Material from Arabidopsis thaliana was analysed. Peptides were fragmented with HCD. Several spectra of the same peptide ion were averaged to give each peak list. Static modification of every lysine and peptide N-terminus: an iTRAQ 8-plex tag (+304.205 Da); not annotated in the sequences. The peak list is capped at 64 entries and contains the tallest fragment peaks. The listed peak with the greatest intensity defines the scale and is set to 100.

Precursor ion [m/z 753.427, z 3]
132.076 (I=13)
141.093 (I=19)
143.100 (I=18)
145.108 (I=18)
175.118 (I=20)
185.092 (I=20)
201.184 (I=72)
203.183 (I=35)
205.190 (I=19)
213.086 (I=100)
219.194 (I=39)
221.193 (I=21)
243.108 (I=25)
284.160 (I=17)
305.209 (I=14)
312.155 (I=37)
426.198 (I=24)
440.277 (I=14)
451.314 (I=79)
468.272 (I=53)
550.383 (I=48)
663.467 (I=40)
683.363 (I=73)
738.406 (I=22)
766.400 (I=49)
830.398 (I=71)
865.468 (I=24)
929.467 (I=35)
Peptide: YTGGM(+15.99)VPDVNQIIVK
Conf.: 0.99
Lower-ranked matches: none found
Mods: oxidation on M5
Calculated mass: 2257.2602 Da
Explained intensity: 69%
Species: Arabidopsis thaliana
Fragment ions: int(PD) = 213.09, y(1) = 451.31, b(4) = 683.36, b(5) = 830.40, b(1) = 468.27, b(5)-CH4SO = 766.40, y(2) = 550.38, y(3) = 663.47, int(VPD) = 312.16, b(6) = 929.47, int(NQ) = 243.11, b(6)-CH4SO = 865.47, int(PDVN) = 426.20, int(PD-CO) = 185.09, a(1) = 440.28, whole tag = 305.21